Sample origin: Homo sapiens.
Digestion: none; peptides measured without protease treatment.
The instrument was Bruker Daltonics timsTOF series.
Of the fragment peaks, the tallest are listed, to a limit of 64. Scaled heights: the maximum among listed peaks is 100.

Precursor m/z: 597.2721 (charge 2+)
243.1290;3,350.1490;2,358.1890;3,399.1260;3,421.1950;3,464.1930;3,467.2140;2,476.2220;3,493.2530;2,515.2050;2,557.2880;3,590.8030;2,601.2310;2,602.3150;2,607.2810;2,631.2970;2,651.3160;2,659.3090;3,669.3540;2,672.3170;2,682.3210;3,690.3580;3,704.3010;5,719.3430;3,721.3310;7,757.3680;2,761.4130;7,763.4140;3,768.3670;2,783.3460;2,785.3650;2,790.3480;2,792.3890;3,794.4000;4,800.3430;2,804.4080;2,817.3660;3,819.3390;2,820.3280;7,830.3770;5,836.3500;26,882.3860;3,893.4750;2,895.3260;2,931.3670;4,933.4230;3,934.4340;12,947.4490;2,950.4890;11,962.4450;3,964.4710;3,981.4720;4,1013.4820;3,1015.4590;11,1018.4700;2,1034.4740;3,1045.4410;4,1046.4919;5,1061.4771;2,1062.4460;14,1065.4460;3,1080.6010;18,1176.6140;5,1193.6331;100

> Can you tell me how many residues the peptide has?
It has 9 residues.

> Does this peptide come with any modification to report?
No modification to report.

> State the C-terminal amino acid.
Leucine or isoleucine, symbol L/I.

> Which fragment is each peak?
358.1890,y(3) +PEL
1065.4460,y(8)
421.1950,b(3) +KEY
607.2810,b(4) +W
721.3310,b(5) +N
836.3500,b(6) +D
933.4230,b(7) +P
467.2140,b(7)(2+)
1062.4460,b(8) +E
243.1290,y(2)-18
704.3010,b(5)-17
819.3390,b(6)-17
1045.4410,b(8)-17
464.1930,internal YWN

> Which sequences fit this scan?
KEYWNDPEL (0.99)